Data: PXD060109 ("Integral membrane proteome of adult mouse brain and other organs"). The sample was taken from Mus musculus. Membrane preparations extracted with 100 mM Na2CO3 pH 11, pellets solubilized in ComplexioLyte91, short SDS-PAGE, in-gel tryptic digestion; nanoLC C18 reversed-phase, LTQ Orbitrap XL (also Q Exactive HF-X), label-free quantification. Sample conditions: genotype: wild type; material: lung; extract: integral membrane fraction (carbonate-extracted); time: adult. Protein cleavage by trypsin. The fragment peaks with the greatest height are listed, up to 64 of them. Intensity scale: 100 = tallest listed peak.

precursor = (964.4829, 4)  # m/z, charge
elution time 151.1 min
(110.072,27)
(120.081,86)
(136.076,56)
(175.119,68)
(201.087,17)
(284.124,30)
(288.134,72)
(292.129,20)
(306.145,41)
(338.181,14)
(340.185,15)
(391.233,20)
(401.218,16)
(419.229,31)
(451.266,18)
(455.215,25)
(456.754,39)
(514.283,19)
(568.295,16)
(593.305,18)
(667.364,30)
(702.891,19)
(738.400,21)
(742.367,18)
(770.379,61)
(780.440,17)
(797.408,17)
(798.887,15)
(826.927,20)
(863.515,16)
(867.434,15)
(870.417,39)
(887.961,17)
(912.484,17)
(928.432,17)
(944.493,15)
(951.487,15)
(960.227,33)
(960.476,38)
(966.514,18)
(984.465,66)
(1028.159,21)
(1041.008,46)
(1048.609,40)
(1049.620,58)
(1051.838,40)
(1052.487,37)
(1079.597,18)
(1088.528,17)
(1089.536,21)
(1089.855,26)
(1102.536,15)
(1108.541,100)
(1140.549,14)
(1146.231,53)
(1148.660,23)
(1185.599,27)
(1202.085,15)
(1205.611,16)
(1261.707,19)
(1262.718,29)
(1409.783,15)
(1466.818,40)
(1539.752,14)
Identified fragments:
110.072	Imm-H
120.081	Imm-F
136.076	Imm-Y
175.119	y1+
288.134	b3-H2O+
306.145	b3+
391.233	a4+
401.218	b4-H2O+
419.229	b4+
456.754	y7++
870.417	y13++
887.961	b18++
944.493	b19++
960.227	p-NH3++++
960.476	p-NH3++++ 13C
984.465	y15++
1028.159	y26+++
1041.008	y16++
1051.838	y27+++
1089.536	y28+++
1108.541	y29+++
1146.231	y30+++
1202.085	y19++
Candidates, best first:
* GTFLLGLAETSLAGVANHLLDC[+57.0215]FIYEDQIRPQDR and a sodium ion in place of a proton (+21.982 Da), position not fixed by the fragments | 0.40
Neutral mass: 3853.902 Da